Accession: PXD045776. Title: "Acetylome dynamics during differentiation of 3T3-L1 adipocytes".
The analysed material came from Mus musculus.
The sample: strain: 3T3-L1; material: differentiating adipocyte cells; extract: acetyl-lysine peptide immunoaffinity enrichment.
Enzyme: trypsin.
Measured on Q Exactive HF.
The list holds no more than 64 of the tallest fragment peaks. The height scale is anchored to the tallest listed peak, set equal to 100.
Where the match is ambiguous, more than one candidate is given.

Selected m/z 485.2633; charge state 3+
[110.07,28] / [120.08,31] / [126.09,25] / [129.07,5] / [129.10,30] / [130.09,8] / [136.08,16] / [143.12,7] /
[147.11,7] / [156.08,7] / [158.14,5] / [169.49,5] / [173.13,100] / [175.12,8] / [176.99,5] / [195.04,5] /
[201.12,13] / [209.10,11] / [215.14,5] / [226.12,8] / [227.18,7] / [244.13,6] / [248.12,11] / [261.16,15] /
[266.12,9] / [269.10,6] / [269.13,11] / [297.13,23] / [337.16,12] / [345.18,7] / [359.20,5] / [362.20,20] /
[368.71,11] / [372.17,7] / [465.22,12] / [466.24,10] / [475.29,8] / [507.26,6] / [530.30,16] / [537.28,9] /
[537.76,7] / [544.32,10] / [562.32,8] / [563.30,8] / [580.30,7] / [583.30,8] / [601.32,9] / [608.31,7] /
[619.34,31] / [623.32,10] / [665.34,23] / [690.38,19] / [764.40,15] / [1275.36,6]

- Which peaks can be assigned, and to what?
  110.07: immonium H; 129.07: GA internal; 129.10: y1-H2O; 130.09: y1-NH3; 147.11: y1; 173.13: a2; 201.12: b2; 209.10: AH internal; 215.14: LT internal; 244.13: y2-NH3; 261.16: y2; 266.12: GAH internal; 345.18: y3-NH3; 362.20: y3; 466.24: b5; 475.29: y4; 537.28: b6; 562.32: y5; 563.30: y12++; 601.32: y6-H2O; 608.31: b7; 619.34: y6; 665.34: b8; 690.38: y7; 764.40: b9

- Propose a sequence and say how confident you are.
  SLGAHAAGVAGSLTNK (prob. 0.99)